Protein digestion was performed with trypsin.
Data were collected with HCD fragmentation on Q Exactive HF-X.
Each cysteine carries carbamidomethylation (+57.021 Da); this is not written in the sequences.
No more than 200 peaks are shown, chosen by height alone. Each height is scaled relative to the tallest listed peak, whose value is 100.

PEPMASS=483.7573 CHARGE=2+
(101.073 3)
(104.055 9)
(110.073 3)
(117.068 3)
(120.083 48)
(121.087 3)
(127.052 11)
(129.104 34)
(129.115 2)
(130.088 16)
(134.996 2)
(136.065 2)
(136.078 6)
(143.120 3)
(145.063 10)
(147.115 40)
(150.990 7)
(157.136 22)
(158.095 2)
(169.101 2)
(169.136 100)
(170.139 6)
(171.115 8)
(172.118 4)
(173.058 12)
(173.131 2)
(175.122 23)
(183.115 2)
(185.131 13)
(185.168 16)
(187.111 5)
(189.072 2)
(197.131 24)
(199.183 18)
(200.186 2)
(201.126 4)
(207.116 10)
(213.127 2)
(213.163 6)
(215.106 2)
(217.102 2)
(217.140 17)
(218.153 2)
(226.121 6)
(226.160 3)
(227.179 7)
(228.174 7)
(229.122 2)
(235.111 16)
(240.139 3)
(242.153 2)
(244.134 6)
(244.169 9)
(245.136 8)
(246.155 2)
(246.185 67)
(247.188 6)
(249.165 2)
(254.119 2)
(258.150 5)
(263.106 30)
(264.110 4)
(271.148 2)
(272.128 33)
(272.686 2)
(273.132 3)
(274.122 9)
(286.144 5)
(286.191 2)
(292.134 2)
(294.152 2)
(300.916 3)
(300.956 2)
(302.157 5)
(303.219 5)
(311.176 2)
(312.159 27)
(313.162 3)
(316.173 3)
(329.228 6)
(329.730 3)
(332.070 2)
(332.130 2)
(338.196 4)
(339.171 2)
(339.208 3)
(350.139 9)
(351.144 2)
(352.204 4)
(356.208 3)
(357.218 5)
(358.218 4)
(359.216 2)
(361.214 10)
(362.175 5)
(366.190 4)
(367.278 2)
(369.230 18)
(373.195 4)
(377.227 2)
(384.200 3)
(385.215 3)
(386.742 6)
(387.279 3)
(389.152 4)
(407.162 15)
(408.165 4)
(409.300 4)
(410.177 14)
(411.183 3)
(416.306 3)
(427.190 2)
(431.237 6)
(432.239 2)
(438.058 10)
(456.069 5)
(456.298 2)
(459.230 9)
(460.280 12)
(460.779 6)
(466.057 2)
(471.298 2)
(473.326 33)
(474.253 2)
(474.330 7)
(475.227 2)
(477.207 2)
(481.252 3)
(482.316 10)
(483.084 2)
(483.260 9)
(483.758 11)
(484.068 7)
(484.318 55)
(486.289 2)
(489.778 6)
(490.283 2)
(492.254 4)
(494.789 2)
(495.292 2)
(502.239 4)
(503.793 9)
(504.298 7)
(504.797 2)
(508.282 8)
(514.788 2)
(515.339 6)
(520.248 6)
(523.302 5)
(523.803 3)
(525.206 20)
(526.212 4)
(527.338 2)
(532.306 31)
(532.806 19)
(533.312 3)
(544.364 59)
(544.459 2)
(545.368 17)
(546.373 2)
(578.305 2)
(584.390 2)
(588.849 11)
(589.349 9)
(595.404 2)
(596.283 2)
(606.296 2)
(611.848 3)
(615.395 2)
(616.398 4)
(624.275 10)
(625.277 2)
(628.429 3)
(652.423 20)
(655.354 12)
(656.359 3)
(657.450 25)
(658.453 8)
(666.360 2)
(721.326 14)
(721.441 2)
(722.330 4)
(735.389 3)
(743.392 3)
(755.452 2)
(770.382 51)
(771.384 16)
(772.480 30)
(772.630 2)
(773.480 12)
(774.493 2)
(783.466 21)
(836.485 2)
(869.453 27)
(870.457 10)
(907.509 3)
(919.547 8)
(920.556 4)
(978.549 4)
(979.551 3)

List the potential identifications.
PVDFFDVK
Conf.: high

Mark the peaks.
a2 at 169.136 | y2 at 246.185 | y6 at 770.382 | immonium F at 120.083 | y1 at 147.115 | y1-H2O at 129.104 | b3 at 312.159 | y7 at 869.453 | b2 at 197.131 | internal-DFFD at 525.206 | y1-NH3 at 130.088 | y6 iso1 at 771.384 | b6 at 721.326 | internal-DFF at 410.177 | y5 at 655.354 | p²⁺ at 483.758 | y3 at 361.214 | y7 iso1 at 870.457 | b4 at 459.230 | y4 at 508.282 | y2-H2O at 228.174 | a2 iso1 at 170.139 | y2 iso1 at 247.188 | a4 at 431.237 | internal-VDF at 362.175 | b6 iso1 at 722.330 | internal-DFFD iso1 at 526.212 | y5 iso1 at 656.359 | b3 iso1 at 313.162 | immonium F iso1 at 121.087 | internal-DFF iso1 at 411.183 | a5 at 578.305 | b5 at 606.296 | a4 iso1 at 432.239 | b3-H2O at 294.152

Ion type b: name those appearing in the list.
b2, b3, b4, b5 and b6.

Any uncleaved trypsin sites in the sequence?
None.

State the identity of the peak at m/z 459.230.
Peak m/z 459.230 -> b4: the first 4 residues (PVDF), charge 1+.

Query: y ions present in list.
y1, y2, y3, y4, y5, y6 and y7.